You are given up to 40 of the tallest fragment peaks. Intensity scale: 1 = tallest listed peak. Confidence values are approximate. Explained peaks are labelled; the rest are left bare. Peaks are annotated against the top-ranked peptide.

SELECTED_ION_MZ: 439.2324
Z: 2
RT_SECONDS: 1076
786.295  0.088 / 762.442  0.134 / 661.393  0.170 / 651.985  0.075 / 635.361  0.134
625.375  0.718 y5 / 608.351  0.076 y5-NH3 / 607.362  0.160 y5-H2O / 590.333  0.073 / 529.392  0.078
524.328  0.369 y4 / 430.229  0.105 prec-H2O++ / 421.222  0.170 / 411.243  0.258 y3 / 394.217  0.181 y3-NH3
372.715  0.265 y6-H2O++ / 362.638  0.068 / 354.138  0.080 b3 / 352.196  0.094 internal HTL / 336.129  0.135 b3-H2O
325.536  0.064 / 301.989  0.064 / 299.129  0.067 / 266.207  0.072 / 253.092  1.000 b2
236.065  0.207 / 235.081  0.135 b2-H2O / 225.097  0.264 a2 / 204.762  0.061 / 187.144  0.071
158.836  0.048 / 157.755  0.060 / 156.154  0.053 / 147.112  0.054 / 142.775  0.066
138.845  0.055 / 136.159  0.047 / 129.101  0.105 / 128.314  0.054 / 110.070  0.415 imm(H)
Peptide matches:
1. DHTLHAR[Dimethyl] (high)
Chemical formula: C37H60N14O11
Calculated mass: 876.4566 Da
Precursor mass error: -7.2 ppm
Matched intensity: 67%
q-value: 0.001
Source protein: Large ribosomal subunit protein bL27 (rpmA, A5FJP6)
Protein positions: 56-62
Observed mass: 876.450 Da

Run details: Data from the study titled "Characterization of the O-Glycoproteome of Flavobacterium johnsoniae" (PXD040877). Source organism: Flavobacterium johnsoniae UW101. Conditions of this sample: strain: UW101; material: soluble fraction; extract: SDS-PAGE gel bands, trypsin digest. The digest was prepared with trypsin. Instrument used: Orbitrap Fusion Lumos.